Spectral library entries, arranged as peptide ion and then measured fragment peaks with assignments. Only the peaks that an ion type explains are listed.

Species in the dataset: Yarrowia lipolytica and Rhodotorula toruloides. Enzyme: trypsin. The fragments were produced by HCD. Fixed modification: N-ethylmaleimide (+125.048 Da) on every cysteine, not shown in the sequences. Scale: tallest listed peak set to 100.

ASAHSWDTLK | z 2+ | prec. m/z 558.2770
749.379;100 = y6,
549.271;91 = prec-H2O^2+,
443.722;88 = y7^2+,
147.111;62 = y1,
479.240;55 = y8^2+,
522.756;47 = y9^2+,
110.070;44 = imm. H,
755.305;41 = b7,
886.437;39 = y7,
361.242;38 = y3,
129.101;32 = y1-H2O,
367.170;31 = b4,
339.175;31 = a4,
856.351;30 = b8,
838.342;28 = b8-H2O,
130.085;27 = y1-NH3,
969.437;22 = b9,
662.345;22 = y5,
951.429;22 = b9-H2O,
957.472;18 = y8,
260.195;15 = y2,
476.267;14 = y4,
434.719;12 = y7-H2O^2+,
470.235;12 = y8-H2O^2+,
454.203;11 = b5,
209.102;11 = internal AH,
212.100;11 = b3-H2O,
513.749;10 = y9-H2O^2+,
159.075;9 = b2,
428.679;9 = b8^2+,
131.080;7 = a2,
737.297;6 = b7-H2O,
181.107;5 = internal AH-CO,
731.364;4 = y6-H2O
How sure: 0.99

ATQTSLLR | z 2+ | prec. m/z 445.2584
589.367;100 = y5,
717.425;90 = y6,
350.211;53 = y6-H2O^2+,
488.319;40 = y4,
145.096;27 = a2,
173.092;23 = b2,
175.118;23 = y1,
288.203;19 = y2,
700.398;18 = y6-NH3,
436.252;16 = prec-H2O^2+,
155.081;16 = b2-H2O,
699.414;15 = y6-H2O,
401.287;13 = y3,
400.734;11 = y7-H2O^2+,
230.113;10 = internal TQ,
283.140;9 = b3-H2O,
212.102;9 = internal TQ-H2O,
359.217;7 = y6^2+,
409.740;7 = y7^2+,
401.227;5 = y7-NH3^2+,
818.471;4 = y7,
571.354;4 = y5-H2O
How sure: 0.99

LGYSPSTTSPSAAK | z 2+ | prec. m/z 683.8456
946.484;100 = y10,
473.745;34 = y10^2+,
136.075;31 = imm. Y,
1033.513;30 = y11,
129.101;16 = y1-H2O,
517.260;14 = y11^2+,
849.429;13 = y9,
674.841;12 = prec-H2O^2+,
473.271;12 = y5,
421.207;11 = b4,
334.175;11 = b3,
762.398;9 = y8,
1253.602;8 = y13,
403.197;8 = b4-H2O,
661.349;8 = y7,
251.102;7 = internal YS,
560.302;7 = y6,
308.123;6 = internal GYS,
508.256;5 = y11-H2O^2+,
393.213;5 = a4,
171.112;4 = b2,
147.112;4 = y1,
185.091;4 = internal SP,
223.107;4 = internal YS-CO,
928.473;4 = y10-H2O,
1015.494;4 = y11-H2O,
1196.582;3 = y12,
589.789;3 = y12-H2O^2+,
464.741;3 = y10-H2O^2+,
130.085;3 = y1-NH3
How sure: 0.99